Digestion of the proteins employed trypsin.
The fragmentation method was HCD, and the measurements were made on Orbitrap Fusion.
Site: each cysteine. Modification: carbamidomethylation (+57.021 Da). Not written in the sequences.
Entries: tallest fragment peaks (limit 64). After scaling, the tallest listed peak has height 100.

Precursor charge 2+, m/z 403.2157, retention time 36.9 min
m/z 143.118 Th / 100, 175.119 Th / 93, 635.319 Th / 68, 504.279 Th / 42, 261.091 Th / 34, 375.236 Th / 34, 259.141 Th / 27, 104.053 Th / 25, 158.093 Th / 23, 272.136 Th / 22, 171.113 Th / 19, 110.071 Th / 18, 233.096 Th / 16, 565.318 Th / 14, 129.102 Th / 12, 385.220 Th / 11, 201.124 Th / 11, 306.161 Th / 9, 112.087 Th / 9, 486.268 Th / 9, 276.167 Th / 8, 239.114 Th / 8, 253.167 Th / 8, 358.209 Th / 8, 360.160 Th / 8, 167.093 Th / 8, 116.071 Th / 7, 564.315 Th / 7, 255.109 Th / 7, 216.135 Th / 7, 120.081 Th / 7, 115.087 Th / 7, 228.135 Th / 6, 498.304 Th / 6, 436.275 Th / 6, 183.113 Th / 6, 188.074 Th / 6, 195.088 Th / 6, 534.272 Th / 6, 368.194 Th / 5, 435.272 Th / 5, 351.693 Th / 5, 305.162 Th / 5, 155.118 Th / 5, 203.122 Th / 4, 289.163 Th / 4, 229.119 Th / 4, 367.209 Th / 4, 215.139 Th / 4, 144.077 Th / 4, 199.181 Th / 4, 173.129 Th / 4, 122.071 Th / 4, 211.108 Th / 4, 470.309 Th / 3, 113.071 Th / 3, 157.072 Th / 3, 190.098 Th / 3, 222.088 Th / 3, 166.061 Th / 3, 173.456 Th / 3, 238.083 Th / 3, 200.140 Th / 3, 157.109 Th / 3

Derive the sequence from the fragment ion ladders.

The precursor has m/z 403.2157 and charge 2+, which gives a neutral mass of 804.417 Da.

y series (read from the C-terminus; start 19.018, water plus a proton):
y1 175.119: +156.101 = R
y2 276.167: +101.048 = T
y3 375.236: +99.069 = V
y4 504.279: +129.043 = E
y5 635.319: +131.040 = M
End of the y ladder to MH+: 170.11 = possibly A + V, or G + L/I

From these steps alone: <170.11>MEVTR.

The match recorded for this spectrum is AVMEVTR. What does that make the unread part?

- AV: calculated 170.106, observed 170.11
Calculated mass 804.416 Da; observed 804.417 Da.

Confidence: high
Peak assignments:
| m/z | ion |
|---|---|
| 104.053 | Imm-M |
| 112.087 | Imm-R-NH3 |
| 143.118 | a2 |
| 157.109 | y1-H2O |
| 158.093 | y1-NH3 |
| 171.113 | b2 |
| 173.129 | int VT-CO |
| 175.119 | y1 |
| 183.113 | int VT-H2O |
| 201.124 | int VT |
| 211.108 | int EV-H2O |
| 229.119 | int EV |
| 233.096 | int ME-CO |
| 259.141 | y2-NH3 |
| 261.091 | int ME |
| 276.167 | y2 |
| 358.209 | y3-NH3 |
| 360.160 | int VME |
| 375.236 | y3 |
| 486.268 | y4-H2O |
| 504.279 | y4 |
| 635.319 | y5 |